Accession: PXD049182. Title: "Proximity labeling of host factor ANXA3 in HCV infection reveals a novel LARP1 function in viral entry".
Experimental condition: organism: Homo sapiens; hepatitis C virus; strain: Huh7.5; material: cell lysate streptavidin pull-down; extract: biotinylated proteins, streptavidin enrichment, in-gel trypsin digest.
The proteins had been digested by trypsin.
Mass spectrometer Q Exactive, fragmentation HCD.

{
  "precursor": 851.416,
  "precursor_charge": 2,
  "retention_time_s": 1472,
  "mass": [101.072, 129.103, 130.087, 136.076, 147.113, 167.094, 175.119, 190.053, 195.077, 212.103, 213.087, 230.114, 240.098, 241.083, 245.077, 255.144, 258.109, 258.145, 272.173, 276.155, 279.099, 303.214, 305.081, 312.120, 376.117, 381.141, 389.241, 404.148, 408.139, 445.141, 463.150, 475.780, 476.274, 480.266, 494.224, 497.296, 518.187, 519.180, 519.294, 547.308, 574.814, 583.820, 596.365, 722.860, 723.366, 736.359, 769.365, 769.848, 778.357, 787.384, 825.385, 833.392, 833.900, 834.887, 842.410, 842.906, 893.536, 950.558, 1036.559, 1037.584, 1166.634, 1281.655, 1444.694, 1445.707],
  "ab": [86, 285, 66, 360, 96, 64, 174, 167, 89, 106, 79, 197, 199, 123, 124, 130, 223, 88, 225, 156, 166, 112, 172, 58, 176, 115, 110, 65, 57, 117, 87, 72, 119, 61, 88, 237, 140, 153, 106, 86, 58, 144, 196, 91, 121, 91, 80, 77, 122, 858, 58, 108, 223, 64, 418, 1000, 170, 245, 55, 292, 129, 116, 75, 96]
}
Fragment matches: 842.906 [precursor-NH3 2+] | 787.384 [y13 2+] | 842.410 [precursor-H2O 2+] | 136.076 [immonium Y] | 1037.584 [y9] | 129.103 [y1-H2O] | 950.558 [y8] | 497.296 [y3] | 258.109 [b2] | 240.098 [b2-H2O] | 230.114 [a2] | 596.365 [y4] | 893.536 [y7] | 279.099 [YD internal] | 519.180 [b4-NH3] | 583.820 [y10 2+] | 518.187 [b4-H2O] | 1166.634 [y10] | 245.077 [DE internal] | 241.083 [b2-NH3] | 778.357 [b13 2+] | 723.366 [y12 2+ iso1] | 1281.655 [y11] | 303.214 [y2] | 519.294 [y9 2+] | 1445.707 [y12 iso1] | 147.113 [y1] | 722.860 [y12 2+] | 101.072 [a1] | 769.365 [b13-H2O 2+] | 769.848 [b13-NH3 2+] | 1444.694 [y12] | 475.780 [y8 2+] | 130.087 [y1-NH3] | 404.148 [b3-NH3] | 480.266 [y3-NH3] | 574.814 [y10-H2O 2+] | 408.139 [EYD internal]
Sequence: QEYDESGPSIVH[Carbamidomethyl]RK
Posterior probability: 0.90
Next best: none
Chemical formula: C72H112N22O26
Calculated mass: 1700.8118 Da
Cleavages seen: 11 of 13
Residues whose order the peaks leave open: P8-I10